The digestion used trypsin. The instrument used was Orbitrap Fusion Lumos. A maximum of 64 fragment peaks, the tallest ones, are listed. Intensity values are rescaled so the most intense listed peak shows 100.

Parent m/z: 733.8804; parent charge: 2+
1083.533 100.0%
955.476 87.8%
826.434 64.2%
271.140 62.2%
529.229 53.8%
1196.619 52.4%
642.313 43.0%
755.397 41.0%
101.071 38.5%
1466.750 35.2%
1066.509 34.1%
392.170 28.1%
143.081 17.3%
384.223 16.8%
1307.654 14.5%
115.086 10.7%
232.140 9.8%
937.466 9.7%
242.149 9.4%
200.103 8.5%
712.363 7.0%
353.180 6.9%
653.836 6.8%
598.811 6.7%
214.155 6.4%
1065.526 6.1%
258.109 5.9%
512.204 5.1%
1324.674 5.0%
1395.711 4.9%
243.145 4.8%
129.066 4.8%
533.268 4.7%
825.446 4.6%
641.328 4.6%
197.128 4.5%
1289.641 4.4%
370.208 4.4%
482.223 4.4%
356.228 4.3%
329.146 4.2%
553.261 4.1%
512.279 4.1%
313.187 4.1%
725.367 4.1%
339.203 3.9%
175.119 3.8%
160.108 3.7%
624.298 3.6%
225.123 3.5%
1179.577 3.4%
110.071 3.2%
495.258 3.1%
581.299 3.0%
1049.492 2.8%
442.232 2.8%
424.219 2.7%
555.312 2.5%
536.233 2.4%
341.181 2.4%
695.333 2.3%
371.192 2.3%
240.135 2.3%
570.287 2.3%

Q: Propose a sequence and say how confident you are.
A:
  AAQLQEALLHC(+57.02)GR (secure)

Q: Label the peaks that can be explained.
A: y1 at 175.119 | y2 at 232.140 | y3 at 392.170 | y4 at 529.229 | y5 at 642.313 | y6 at 755.397 | y7 at 826.434 | y8 at 955.476 | y9 at 1083.533 | y10 at 1196.619 | y10++ at 598.811 | y11 at 1324.674 | y12 at 1395.711 | b2 at 143.081 | b3 at 271.140 | b4 at 384.223 | b5 at 512.279 | b6 at 641.328 | b7 at 712.363 | b8 at 825.446 | y4-NH3 at 512.204 | y8-H2O at 937.466 | y9-H2O at 1065.526 | y9-NH3 at 1066.509 | y9-H2O++ at 533.268 | y11-NH3 at 1307.654 | y11-H2O++ at 653.836 | b5-NH3 at 495.258 | b6-NH3 at 624.298 | b7-NH3 at 695.333 | a2 at 115.086 | a3 at 243.145 | a4 at 356.228 | parent-NH3++ at 725.367 | parent at 1466.750 | int. AQ at 200.103 | int. QL-CO at 214.155 | int. QL at 242.149 | int. QE at 258.109 | int. AQL at 313.187 | int. QEA at 329.146 | int. LQE-H2O at 353.180 | int. QLQ at 370.208 | int. LQE at 371.192 | int. LQEA at 442.232 | imm(Q) at 101.071 | imm(H) at 110.071

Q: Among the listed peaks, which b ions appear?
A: b2, b3, b4, b5, b6, b7 and b8.

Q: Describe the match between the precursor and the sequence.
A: Theory gives m/z 733.8803; the error is then +0.2 ppm.

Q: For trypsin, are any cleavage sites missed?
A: None present.